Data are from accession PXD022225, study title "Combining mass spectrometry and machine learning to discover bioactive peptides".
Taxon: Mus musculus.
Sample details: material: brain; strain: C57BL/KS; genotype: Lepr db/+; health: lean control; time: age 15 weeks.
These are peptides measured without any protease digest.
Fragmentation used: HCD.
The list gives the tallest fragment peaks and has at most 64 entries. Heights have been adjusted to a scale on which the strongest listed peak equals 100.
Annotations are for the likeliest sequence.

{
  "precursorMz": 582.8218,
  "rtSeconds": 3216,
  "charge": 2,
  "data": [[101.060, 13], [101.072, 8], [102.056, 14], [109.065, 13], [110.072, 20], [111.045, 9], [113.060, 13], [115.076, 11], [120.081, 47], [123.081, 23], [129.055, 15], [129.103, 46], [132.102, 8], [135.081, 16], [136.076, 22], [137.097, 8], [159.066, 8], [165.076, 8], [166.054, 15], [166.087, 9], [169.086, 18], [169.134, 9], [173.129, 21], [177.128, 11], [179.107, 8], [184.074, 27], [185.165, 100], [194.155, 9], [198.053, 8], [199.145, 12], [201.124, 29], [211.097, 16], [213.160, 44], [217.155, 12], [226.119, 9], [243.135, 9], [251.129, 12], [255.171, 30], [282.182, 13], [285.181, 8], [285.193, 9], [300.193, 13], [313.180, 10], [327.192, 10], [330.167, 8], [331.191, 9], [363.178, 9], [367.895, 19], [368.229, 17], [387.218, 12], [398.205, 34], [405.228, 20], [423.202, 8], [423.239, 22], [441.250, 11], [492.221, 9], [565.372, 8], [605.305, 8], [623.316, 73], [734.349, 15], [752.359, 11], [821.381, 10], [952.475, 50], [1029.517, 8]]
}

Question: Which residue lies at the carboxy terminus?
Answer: Leucine or isoleucine, written L/I.

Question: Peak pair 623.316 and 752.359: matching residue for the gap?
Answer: Gap 129.043: glutamate (E), residue mass 129.043.

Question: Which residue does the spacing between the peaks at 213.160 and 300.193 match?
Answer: The distance between the peaks is 87.033, which fits the residue mass of serine (S), 87.032.

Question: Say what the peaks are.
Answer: 132.102 = y1 +L, 398.205 = y3 +HE, 623.316 = y5 +PQ, 752.359 = y6 +E, 952.475 = y8 +SL, 213.160 = b2 +VL, 300.193 = b3 +S, 243.135 = y2-H2O, 605.305 = y5-H2O, 734.349 = y6-H2O, 282.182 = b3-H2O, 185.165 = a2, 330.167 = int. SLE, 363.178 = int. PQH, 492.221 = int. EPQH, 101.072 = Imm-Q, 102.056 = Imm-E, 110.072 = Imm-H

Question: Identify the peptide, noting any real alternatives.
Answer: VLSLEPQHEL
Match confidence: firm, 99%

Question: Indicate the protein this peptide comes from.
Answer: Vesicle-associated membrane protein-associated protein B (Vapb, Q9QY76), residues 7 to 16.

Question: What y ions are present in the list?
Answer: y1, y3, y5, y6 and y8.

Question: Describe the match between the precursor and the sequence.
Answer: The computed m/z is 582.8166; the error is therefore +8.9 ppm.